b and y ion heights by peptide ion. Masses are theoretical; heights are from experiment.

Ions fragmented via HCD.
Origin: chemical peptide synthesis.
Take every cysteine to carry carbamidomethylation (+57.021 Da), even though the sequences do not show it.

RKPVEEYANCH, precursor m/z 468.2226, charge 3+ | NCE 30
156.077 909 y1+
191.632 40 b3++
241.166 110 b4++
251.097 40 y4++
285.203 200 b2+
305.687 200 b5++
316.107 509 y2+
332.629 120 y5++
370.208 440 b6++
382.256 20 b3+
430.150 539 y3+
451.740 230 b7++
481.325 340 b4+
487.259 60 b8++
501.187 999 y4+
544.280 130 b9++
610.367 350 b5+
624.296 70 b10++
664.251 689 y5+
739.410 420 b6+
793.293 320 y6+
902.473 40 b7+
922.336 160 y7+
973.510 50 b8+
1087.553 60 b9+

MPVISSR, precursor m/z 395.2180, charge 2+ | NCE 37
175.119 300 y1+
229.101 50 b2+
262.151 60 y2+
328.169 110 b3+
329.698 50 y6++
349.183 310 y3+
462.267 999 y4+
561.336 749 y5+
658.388 500 y6+

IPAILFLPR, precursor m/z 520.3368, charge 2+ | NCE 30
175.119 10 y1+
211.144 110 b2+
272.172 60 y2+
282.181 330 b3+
385.256 70 y3+
395.265 160 b4+
463.795 999 y8++
508.349 30 b5+
532.324 360 y4+
645.408 440 y5+
655.418 20 b6+
758.492 280 y6+
829.529 370 y7+
926.582 190 y8+

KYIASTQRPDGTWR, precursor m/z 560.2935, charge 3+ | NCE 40
175.119 451 y1+
292.166 98 b2+
361.198 49 y2+
366.177 24 y6++
405.250 37 b3+
444.228 49 y7++
462.246 12 y3+
476.287 12 b4+
508.257 37 y8++
519.267 829 y4+
558.781 85 y9++
602.297 195 y10++
634.294 49 y5+
637.815 694 y11++
694.357 999 y12++
731.347 439 y6+
775.889 719 y13++

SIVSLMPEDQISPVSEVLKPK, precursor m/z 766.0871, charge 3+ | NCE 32
147.113 80 y1+
201.123 819 b2+
244.166 430 y2+
300.192 300 b3+
372.261 130 y3+
387.224 80 b4+
485.345 60 y4+
498.808 50 y9++
500.308 40 b5+
542.324 40 y10++
584.413 40 y5+
631.348 20 b6+
662.895 30 y12++
713.456 10 y6+
720.409 60 y13++
784.930 30 y14++
800.488 80 y7+
833.457 999 y15++
857.444 10 b8+
898.977 330 y16++
955.519 90 y17++
996.609 260 y9+
999.035 110 y18++
1048.569 80 y19++
1083.641 420 y10+
1100.529 10 b10+
1196.725 90 y11+
1324.783 40 y12+
1439.810 40 y13+
1568.853 20 y14+
1665.906 100 y15+

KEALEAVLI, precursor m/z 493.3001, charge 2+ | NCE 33
132.102 679 y1+
245.186 539 y2+
258.145 80 b2+
321.676 20 b6++
329.182 40 b3+
442.266 70 b4+
571.309 140 b5+
642.346 579 b6+
741.414 999 b7+
854.498 210 b8+

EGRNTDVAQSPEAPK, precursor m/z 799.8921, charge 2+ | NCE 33
147.113 130 y1+
244.166 999 y2+
315.203 270 y3+
343.172 40 b3+
422.201 10 b8++
444.245 10 y4+
457.215 10 b4+
486.231 70 b9++
529.747 70 b10++
541.298 280 y5+
558.263 10 b5+
578.273 10 b11++
628.330 160 y6+
642.794 50 b12++
673.290 300 b6+
678.313 10 b13++
735.371 140 y14++
756.389 40 y7+
772.358 150 b7+
827.426 90 y8+
843.396 140 b8+
926.494 150 y9+
971.454 270 b9+
1058.486 360 b10+
1142.569 10 y11+
1256.612 120 y12+
1284.582 370 b12+
1355.619 509 b13+

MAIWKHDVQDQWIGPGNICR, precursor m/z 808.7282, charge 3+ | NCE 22
203.085 43 b2+
316.169 43 b3+
358.679 65 y6++
387.190 43 y7++
443.732 43 y8++
536.771 43 y9++
555.282 22 b9++
612.795 87 b10++
676.824 130 b11++
716.351 304 y6+
769.864 391 b12++
773.372 999 y7+
826.406 500 b13++
854.917 174 b14++
886.456 304 y8+
981.497 22 b8+
1055.008 43 y17++
1072.536 109 y9+
1109.556 22 b9+
1200.594 22 y10+
1224.583 43 b10+
1352.642 43 b11+
1538.721 22 b12+

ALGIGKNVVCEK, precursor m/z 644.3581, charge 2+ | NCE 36
147.113 270 y1+
185.128 440 b2+
242.150 709 b3+
276.155 190 y2+
436.186 669 y3+
438.734 40 y7++
467.245 190 y8++
523.787 100 y9++
535.254 460 y4+
540.350 20 b6+
552.298 300 y10++
608.840 150 y11++
634.323 180 y5+
654.393 50 b7+
748.366 450 y6+
753.462 90 b8+
852.530 30 b9+
876.461 160 y7+
933.482 999 y8+
1046.566 80 y9+
1103.588 400 y10+